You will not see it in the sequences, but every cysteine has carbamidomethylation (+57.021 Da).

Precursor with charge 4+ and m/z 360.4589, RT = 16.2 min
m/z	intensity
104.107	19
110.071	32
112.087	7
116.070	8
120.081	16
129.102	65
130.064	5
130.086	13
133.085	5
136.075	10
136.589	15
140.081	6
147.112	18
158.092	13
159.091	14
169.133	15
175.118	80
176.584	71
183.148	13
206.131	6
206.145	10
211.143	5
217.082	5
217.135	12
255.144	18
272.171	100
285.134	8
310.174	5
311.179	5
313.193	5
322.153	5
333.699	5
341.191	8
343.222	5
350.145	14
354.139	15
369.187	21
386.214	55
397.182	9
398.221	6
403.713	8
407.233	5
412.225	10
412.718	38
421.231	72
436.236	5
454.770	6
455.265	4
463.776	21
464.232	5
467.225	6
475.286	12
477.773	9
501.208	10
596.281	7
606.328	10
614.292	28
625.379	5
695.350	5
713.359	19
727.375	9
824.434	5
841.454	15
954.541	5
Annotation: 272.171 [y2] | 175.118 [y1] | 421.231 [b7²⁺] | 386.214 [y3] | 412.718 [b7-NH3²⁺] | 110.071 [imm(H)] | 369.187 [y3-NH3] | 255.144 [y2-NH3] | 120.081 [imm(F)] | 841.454 [b7] | 354.139 [internal HTD] | 136.589 [y2²⁺] | 158.092 [y1-NH3] | 606.328 [y10²⁺] | 412.225 [b7-H2O²⁺] | 501.208 [internal FHTD] | 477.773 [b8²⁺] | 285.134 [internal FH] | 112.087 [imm(R-NH3)] | 467.225 [internal HTDL] | 313.193 [b5²⁺] | 954.541 [b8] | 625.379 [b5] | 211.143 [b2-NH3] | 217.082 [internal TD] | 824.434 [b7-NH3]
Best match: KVLFHTDLVNPR
Est. probability: 99%
Runners-up: none found
Calculated monoisotopic mass: 1437.8092 Da
Error: -1.9 ppm

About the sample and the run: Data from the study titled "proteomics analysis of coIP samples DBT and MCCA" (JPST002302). The sample was obtained from Mus musculus. Sample conditions: genotype: wild type; treatment: anti-MCCA antibody pull-down. The peptides come from proteins digested with trypsin. Fragmentation: HCD; instrument: Q Exactive.